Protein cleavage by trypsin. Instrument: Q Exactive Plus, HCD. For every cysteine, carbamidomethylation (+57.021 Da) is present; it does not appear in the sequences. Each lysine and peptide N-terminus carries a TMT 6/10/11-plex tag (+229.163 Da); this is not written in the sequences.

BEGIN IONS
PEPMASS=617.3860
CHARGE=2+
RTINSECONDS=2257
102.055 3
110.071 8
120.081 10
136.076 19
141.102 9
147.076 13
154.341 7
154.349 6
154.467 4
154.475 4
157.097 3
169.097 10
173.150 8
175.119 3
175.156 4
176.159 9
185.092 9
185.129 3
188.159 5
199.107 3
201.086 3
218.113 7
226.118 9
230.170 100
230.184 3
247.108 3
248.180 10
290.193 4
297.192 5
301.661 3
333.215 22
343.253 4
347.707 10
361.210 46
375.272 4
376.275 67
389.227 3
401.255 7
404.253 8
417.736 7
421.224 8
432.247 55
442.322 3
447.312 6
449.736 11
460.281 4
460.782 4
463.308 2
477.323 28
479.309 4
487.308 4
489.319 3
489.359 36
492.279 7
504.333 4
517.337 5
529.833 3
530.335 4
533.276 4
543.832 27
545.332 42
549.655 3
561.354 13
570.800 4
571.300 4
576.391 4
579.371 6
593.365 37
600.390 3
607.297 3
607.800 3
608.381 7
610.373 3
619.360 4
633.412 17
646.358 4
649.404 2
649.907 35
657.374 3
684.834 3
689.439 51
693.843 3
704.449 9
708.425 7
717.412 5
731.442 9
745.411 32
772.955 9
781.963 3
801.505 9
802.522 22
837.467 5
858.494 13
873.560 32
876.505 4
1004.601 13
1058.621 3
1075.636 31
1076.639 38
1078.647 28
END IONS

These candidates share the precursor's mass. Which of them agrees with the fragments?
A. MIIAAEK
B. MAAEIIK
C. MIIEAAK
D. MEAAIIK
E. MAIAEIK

E
How many b and y ions does each candidate match? 4 for A, 8 for B, 5 for C, 6 for D and 10 for E.

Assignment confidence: probable, 90%
Peaks accounted for: 376.275 y1 | 489.359 y2 | 689.439 y4 | 802.522 y5 | 873.560 y6 | 361.210 b1 | 432.247 b2 | 545.332 b3 | 745.411 b5 | 858.494 b6 | 600.390 y3-H2O | 333.215 a1 | 404.253 a2 | 517.337 a3 | 717.412 a5 | 608.381 prec-H2O^2+ | 102.055 imm. E | 230.170 intact tag
Probable co-eluting peptide: KIEQEVLYTTPAGVTK, charge 4, m/z 616.87; its peaks: 477.323 y2 | 576.391 y3 | 633.412 y4 | 704.449 y5 | 801.505 y6